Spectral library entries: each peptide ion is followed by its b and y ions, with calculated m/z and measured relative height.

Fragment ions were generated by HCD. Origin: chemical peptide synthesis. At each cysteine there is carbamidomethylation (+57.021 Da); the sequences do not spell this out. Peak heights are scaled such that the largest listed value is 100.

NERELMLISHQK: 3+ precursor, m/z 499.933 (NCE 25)
147.113: 3.2 (y1); 206.619: 0.4 (y3(2+)); 244.093: 0.6 (b2); 250.135: 0.8 (y4(2+)); 275.171: 1.6 (y2)
306.677: 3.4 (y5(2+)); 321.664: 1.8 (b5(2+)); 363.219: 3.8 (y6(2+)); 387.184: 3.1 (b6(2+)); 412.230: 2.1 (y3)
428.739: 1.5 (y7(2+)); 443.726: 3.6 (b7(2+)); 499.262: 43.6 (y4); 500.268: 100.0 (b8(2+)); 529.237: 1.4 (b4)
543.784: 0.6 (b9(2+)); 612.346: 14.3 (y5); 627.853: 1.0 (y10(2+)); 642.321: 9.8 (b5); 676.343: 1.5 (b11(2+))
692.374: 0.5 (y11(2+)); 725.430: 8.1 (y6); 773.361: 14.0 (b6); 856.471: 2.0 (y7); 886.445: 9.7 (b7)
999.529: 0.7 (b8)

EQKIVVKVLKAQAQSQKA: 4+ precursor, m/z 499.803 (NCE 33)
218.150: 10.6 (y2); 258.108: 17.1 (b2); 386.203: 5.2 (b3); 433.241: 6.8 (y4); 433.930: 22.6 (y12(3+))
466.952: 13.1 (y13(3+)); 480.267: 35.5 (y9(2+)); 499.287: 100.0 (b4); 536.809: 52.8 (y10(2+)); 537.670: 15.8 (y15(3+))
586.343: 93.7 (y11(2+)); 598.356: 16.7 (b5); 632.336: 20.8 (y6); 650.391: 66.2 (y12(2+)); 699.925: 23.8 (y13(2+))
749.459: 8.8 (y14(2+)); 760.395: 7.8 (y7); 831.432: 24.4 (y8); 959.527: 10.3 (y9)

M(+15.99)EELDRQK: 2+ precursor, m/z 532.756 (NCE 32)
147.113: 100.0 (y1); 277.085: 33.1 (b2); 406.128: 28.8 (b3); 431.272: 37.0 (y3); 459.238: 10.7 (y7(2+))
546.299: 39.0 (y4); 659.383: 54.0 (y5); 788.426: 86.6 (y6); 917.469: 22.2 (y7)

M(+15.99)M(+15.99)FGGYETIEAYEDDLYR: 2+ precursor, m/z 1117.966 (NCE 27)
175.119: 14.9 (y1); 295.078: 65.8 (b2); 338.182: 10.7 (y2); 442.146: 21.2 (b3); 451.266: 14.2 (y3)
499.168: 12.3 (b4); 556.189: 14.9 (b5); 566.293: 18.3 (y4); 681.320: 17.6 (y5); 719.253: 16.2 (b6)
810.363: 30.5 (y6); 848.295: 20.9 (b7); 949.343: 6.2 (b8); 970.931: 6.8 (y16(2+)); 973.426: 49.2 (y7)
1044.449: 55.3 (y17(2+)); 1044.463: 55.3 (y8); 1062.427: 9.3 (b9); 1173.506: 100.0 (y9); 1191.470: 6.4 (b10)
1262.507: 4.5 (b11); 1286.590: 33.3 (y10); 1387.638: 58.0 (y11); 1516.680: 46.1 (y12); 1679.744: 13.8 (y13)
1736.765: 12.0 (y14); 1793.786: 25.3 (y15); 1940.855: 16.2 (y16)

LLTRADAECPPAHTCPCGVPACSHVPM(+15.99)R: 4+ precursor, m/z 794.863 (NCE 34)
175.119: 31.2 (y1); 219.116: 5.6 (y5(3+)); 227.175: 13.8 (b2); 325.150: 7.3 (y8(3+)); 328.171: 15.4 (y5(2+))
371.687: 5.8 (y6(2+)); 419.207: 100.0 (y3); 435.738: 9.1 (b8(2+)); 451.702: 18.6 (y7(2+)); 484.324: 6.7 (b4)
487.221: 8.0 (y8(2+)); 515.753: 18.2 (b9(2+)); 518.276: 22.6 (y4); 535.747: 98.8 (y9(2+)); 655.334: 20.9 (y5)
670.388: 35.7 (b6); 716.854: 27.9 (b13(2+)); 741.425: 12.4 (b7); 767.378: 38.4 (b14(2+)); 847.393: 91.6 (b15(2+))
870.468: 74.2 (b8); 902.397: 25.6 (y7); 973.434: 12.7 (y8); 975.935: 12.7 (b17(2+)); 1004.445: 93.9 (b18(2+))
1030.499: 89.1 (b9); 1053.979: 75.2 (b19(2+)); 1070.487: 82.2 (y9); 1295.641: 45.6 (b12); 1432.700: 17.3 (b13)